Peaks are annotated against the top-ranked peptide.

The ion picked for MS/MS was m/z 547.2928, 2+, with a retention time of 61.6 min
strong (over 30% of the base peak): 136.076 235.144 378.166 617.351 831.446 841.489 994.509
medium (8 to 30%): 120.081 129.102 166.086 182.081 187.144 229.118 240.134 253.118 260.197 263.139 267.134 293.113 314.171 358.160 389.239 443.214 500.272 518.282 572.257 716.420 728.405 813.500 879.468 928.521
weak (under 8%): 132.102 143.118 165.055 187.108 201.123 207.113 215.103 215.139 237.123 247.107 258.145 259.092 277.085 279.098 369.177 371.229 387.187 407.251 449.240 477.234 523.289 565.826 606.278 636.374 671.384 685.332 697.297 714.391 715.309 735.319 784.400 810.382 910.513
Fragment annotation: 132.10 y(1) +L, 260.20 y(2) +K, 389.24 y(3) +E, 518.28 y(4) +E, 617.35 y(5) +V, 716.42 y(6) +V, 831.45 y(7) +D, 994.51 y(8) +Y, 263.14 b(2) +VY, 378.17 b(3) +D, 477.23 b(4) +V, 371.23 y(3)-H2O, 500.27 y(4)-H2O, 235.14 a(2), 449.24 a(4), 187.11 DV-CO internal, 201.12 VE-CO internal, 215.10 DV internal, 229.12 VE internal, 240.13 EK-H2O internal, 258.15 EK internal, 259.09 EE internal, 279.10 YD internal, 314.17 DVV internal, 358.16 VEE internal, 369.18 EEK-H2O internal, 387.19 EEK internal, 443.21 DVVE internal, 136.08 Imm-Y
Top candidate: VYDVVEEKL [confident]
Elemental formula: C50H80N10O17
Source protein: Tyrosine-protein phosphatase non-receptor type 4 (PTPN4, P29074)
Precursor neutral mass: 1092.571 Da

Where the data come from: Species of origin: Homo sapiens. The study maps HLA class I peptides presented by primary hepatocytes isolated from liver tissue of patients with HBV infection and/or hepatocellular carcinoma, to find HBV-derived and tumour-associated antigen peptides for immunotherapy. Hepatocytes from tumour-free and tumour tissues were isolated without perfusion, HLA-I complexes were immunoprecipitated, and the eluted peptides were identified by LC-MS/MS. Recorded for this sample: extract: HLA-I bound peptides (immunoprecipitation). The spectra come from peptides that were not subjected to protease digestion. Mass spectrometer Orbitrap Fusion Lumos, fragmentation HCD.